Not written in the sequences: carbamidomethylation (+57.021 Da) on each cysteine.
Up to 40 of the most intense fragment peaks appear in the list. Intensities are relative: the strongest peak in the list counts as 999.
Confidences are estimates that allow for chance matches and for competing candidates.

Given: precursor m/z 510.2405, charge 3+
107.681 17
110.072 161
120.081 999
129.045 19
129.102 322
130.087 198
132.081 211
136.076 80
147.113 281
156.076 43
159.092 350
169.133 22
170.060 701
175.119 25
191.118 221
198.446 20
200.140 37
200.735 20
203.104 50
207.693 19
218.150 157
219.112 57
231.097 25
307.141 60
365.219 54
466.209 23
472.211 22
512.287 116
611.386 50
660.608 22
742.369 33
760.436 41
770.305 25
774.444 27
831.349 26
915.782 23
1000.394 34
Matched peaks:
F immonium: 120.081
W immonium: 159.092
y1-H2O: 129.102
y1: 147.113
internal FA-CO: 191.118
y1-NH3: 130.087
y2: 218.150
y4: 512.287
internal FA: 219.112
y3: 365.219
internal ET-CO: 203.104
y2-H2O: 200.140
b8-NH3: 1000.394
internal ET: 231.097
b6-NH3: 770.305
Proposed sequence: WGREEETEFFAK
ID confidence: 90%
Alternative assignments: none in contention
Elemental formula: C70H97N17O22
Calculated monoisotopic mass: 1527.6994 Da
Share of listed intensity explained: 64%
Backbone bonds with an ion: 4 of 11
From protein: Putative ferredoxin-dependent sulfite reductase (sir, A0A060HMR1)
Residues: 29-40
Protein's organism: Nitrososphaera viennensis
Neutral mass: 1527.700 Da
Order not shown by the fragments: W1-E8

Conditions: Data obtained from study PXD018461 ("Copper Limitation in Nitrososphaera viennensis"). The analysed material came from Nitrososphaera viennensis EN76. The study examines how the soil ammonia-oxidizing archaeon Nitrososphaera viennensis responds to copper limitation induced by the chelator TETA. Transcriptomics compared copper-limited and copper-replete cultures. Proteomics covered only two copper-limited cultures harvested on day 13, with no control proteomes. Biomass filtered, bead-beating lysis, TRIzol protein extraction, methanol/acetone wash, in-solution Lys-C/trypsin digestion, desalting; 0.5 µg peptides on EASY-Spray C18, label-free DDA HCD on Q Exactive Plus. Sample conditions: strain: EN76; material: cells; treatment: copper limitation (TETA chelator); time: 13 days; extract: TRIzol protein extract. The digest was prepared with trypsin. Acquisition was done on Q Exactive Plus. Multiply charged fragments may be listed at their singly charged m/z, since the data were charge-deconvoluted.